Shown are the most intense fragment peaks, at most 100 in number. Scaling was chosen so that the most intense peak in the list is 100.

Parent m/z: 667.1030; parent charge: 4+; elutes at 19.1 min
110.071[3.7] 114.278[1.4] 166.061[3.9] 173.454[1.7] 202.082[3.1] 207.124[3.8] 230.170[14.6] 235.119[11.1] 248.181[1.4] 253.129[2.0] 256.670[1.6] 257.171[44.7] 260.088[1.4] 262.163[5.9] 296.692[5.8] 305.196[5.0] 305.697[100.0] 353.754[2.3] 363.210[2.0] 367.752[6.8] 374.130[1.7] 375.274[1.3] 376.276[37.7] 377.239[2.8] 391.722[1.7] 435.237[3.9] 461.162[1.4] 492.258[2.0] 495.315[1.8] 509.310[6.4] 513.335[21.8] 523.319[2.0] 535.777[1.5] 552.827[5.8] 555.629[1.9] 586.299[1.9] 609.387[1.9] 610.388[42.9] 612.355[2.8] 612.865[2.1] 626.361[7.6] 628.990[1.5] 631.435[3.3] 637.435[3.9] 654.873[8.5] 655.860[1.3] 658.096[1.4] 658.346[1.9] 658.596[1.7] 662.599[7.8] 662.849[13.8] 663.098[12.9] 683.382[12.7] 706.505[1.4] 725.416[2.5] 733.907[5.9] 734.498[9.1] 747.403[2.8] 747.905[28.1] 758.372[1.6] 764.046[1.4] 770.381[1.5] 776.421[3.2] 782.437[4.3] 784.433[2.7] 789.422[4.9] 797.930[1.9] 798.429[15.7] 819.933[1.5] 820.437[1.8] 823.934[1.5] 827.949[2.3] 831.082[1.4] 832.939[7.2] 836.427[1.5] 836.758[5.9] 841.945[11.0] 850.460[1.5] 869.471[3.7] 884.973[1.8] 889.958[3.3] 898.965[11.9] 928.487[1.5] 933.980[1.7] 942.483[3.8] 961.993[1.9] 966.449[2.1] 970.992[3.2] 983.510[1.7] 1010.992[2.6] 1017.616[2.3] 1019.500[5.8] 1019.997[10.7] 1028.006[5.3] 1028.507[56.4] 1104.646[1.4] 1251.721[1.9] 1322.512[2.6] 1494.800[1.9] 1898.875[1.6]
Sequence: [+229.1629]-FK[+229.1629]PGESFGGETSNSGDPHK[+229.1629] - 99%
Formula: C109[13C]12H184N27[15N]3O37
Share of listed intensity explained: 84%
Cleavages seen: 16 of 18
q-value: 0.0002
Source protein: A-kinase anchor protein 3 (AKAP3, O75969)
Protein positions: 61-79
Protein's organism: Homo sapiens
Measured neutral mass: 2664.383 Da
Peak labels: 110.071: H immonium, 202.082: internal SN, 207.124: internal PH-28, 230.170: intact tag, 235.119: internal PH, 257.171: y2(2+), 260.088: internal SGD, 305.697: y3(2+), 363.210: y4(2+), 367.752: b2(2+), 374.130: internal NSGD, 376.276: y1, 377.239: b1, 391.722: y5(2+), 435.237: y6(2+), 492.258: y7(2+), 509.310: b5(2+), 513.335: y2, 535.777: y8(2+), 552.827: b6(2+), 586.299: y9(2+), 610.388: y3, 626.361: b7(2+), 654.873: b8(2+), 662.599: precursor-18(4+), 662.849: precursor-17(4+), 663.098: precursor-17(4+) iso1, 683.382: b9(2+), 706.505: a2, 725.416: y4, 734.498: b2, 747.905: b10(2+), 764.046: b18(3+), 782.437: y5, 789.422: b11-18(2+), 798.429: b11(2+), 832.939: b12-18(2+), 841.945: b12(2+), 869.471: y6, 889.958: b13-18(2+), 898.965: b13(2+), 942.483: b14(2+), 961.993: b15-18(2+), 966.449: y17(2+), 970.992: b15(2+), 983.510: y7, 1017.616: b5, 1019.500: b16-18(2+), 1019.997: b16-17(2+), 1028.507: b16(2+), 1104.646: b6, 1251.721: b7, 1494.800: b10

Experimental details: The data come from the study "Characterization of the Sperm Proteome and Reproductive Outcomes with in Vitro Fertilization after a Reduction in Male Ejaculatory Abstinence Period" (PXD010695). The sample was obtained from Homo sapiens. Sample details: material: sperm from semen; clinical group: normal. Proteins were cut into peptides with trypsin. Instrument = Orbitrap Fusion; fragmentation = HCD.